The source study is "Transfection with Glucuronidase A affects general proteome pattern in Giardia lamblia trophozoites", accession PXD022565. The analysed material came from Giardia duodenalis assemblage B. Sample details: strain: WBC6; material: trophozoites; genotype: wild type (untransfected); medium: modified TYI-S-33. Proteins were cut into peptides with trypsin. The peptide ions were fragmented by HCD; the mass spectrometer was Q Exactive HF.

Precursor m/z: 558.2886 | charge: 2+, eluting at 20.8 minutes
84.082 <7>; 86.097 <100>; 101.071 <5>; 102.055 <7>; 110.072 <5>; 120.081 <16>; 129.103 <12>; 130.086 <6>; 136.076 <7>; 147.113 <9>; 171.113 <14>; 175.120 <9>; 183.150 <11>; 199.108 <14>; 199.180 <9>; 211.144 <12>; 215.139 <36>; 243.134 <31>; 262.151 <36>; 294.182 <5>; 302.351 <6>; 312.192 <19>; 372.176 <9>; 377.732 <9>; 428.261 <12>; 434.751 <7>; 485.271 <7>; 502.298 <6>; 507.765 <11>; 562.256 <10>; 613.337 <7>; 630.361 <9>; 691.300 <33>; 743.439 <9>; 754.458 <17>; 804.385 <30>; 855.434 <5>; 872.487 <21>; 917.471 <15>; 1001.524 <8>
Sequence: TPLIENADSR (firm, 99%)
Molecular formula: C46H78N14O18; Calculated monoisotopic mass: 1114.5619 Da; Precursor mass error: +0.7 ppm; Bonds covered: 7 of 9; Neutral mass: 1114.563 Da; Residues the ladder does not order: N6-D8
Peak annotations:
- 86.097: imm L/I
- 102.055: imm E
- 171.113: a2
- 175.120: y1
- 183.150: PL-CO internal
- 199.108: b2
- 211.144: PL internal
- 262.151: y2
- 294.182: b3-H2O
- 312.192: b3
- 507.765: y9²⁺
- 562.256: y5
- 691.300: y6
- 804.385: y7
- 917.471: y8
Apparently also in the isolation window: IEELQQQVK [z=2] - y1 147.113, b2 243.134, b3 372.176, y4 502.298, y5 630.361, y6 743.439, y7 872.487, y8 1001.524